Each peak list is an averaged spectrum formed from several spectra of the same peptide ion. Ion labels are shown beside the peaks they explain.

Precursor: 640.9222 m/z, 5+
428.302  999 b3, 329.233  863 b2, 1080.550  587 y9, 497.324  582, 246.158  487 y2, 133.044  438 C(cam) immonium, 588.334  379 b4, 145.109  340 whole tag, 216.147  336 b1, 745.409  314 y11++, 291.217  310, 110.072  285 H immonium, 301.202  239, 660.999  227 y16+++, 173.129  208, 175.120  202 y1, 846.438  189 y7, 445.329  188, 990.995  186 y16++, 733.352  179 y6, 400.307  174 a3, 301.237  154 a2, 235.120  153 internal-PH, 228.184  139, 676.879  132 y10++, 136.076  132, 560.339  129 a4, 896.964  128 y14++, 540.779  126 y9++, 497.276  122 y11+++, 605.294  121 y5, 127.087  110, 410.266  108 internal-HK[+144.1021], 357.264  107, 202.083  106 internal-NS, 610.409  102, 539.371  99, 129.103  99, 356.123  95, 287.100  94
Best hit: [+144.1021]-AIVC[+57.0215]FNGNSLGMSTDHK[+144.1021]PHLQTEEAR
Confidence in the match: 0.99
Elemental formula: C130[13C]6H218N40[15N]2O43S2; Matched intensity: 75%

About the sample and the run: In terms of species, the sample is from Plasmodium falciparum. Fragmentation | HCD.